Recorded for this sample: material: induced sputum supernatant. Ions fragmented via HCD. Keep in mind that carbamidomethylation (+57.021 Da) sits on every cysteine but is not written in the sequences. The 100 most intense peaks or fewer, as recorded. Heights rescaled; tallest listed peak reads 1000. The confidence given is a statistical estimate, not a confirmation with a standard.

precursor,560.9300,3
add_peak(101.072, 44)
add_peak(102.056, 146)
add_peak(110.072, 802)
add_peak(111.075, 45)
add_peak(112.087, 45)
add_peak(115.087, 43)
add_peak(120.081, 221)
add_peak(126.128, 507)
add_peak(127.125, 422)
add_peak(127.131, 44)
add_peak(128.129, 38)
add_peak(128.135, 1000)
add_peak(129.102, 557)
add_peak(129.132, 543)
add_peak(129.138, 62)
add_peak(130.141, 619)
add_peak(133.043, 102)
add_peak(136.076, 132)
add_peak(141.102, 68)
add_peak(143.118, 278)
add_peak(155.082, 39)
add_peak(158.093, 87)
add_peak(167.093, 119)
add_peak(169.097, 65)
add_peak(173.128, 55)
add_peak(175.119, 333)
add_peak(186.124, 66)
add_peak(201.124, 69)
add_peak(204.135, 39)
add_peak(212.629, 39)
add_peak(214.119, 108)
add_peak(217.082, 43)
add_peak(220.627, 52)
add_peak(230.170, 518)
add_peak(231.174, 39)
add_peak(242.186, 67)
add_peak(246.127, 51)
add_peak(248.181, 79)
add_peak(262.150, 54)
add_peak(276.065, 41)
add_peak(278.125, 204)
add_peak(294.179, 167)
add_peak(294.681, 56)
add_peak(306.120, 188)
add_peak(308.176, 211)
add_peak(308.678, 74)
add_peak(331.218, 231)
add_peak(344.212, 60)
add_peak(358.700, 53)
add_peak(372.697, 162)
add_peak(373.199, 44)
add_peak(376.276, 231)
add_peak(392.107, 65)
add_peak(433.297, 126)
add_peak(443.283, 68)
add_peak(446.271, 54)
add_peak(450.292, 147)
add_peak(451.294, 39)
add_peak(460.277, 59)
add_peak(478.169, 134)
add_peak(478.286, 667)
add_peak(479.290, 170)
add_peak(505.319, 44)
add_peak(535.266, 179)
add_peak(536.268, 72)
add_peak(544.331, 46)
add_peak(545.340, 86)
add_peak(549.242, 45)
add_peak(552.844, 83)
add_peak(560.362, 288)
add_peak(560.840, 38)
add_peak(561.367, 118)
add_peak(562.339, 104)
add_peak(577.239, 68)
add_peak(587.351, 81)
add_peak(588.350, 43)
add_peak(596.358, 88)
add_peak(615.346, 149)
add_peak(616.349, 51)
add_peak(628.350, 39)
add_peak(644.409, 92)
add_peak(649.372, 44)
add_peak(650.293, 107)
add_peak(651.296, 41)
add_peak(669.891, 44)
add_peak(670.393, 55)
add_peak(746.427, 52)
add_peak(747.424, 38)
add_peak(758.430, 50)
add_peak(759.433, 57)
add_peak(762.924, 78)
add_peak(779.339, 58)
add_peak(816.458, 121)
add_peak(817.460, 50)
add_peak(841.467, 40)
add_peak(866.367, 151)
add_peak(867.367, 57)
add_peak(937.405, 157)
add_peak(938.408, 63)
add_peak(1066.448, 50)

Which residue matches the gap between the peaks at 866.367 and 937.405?
Subtraction gives 71.038, which matches the residue mass of alanine (A) (71.037).

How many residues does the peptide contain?
It contains 14 residues.

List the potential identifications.
TKTFHEASEDCISR, probability 90%

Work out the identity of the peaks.
110.072,imm H
175.119,y(1)
120.081,imm F
535.266,y(4)
937.405,y(8)
866.367,y(7)
102.056,imm E
650.293,y(5)
133.043,imm C(cam)
158.093,y(1)-NH3
536.268,y(4) isotope
938.408,y(8) isotope
779.339,y(6)
867.367,y(7) isotope
262.150,y(2)
1066.448,y(9)
111.075,imm H isotope
112.087,imm R-NH3
651.296,y(5) isotope

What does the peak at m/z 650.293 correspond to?
Identity of m/z 650.293: y(5) - the last 5 residues (DCISR), charge 1+.

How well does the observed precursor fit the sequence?
Expected m/z 560.9264; deviation +6.4 ppm.

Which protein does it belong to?
Tetranectin (CLEC3B, P05452), residues 88 to 101.

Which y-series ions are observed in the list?
y1, y2, y4, y5, y6, y7, y8 and y9.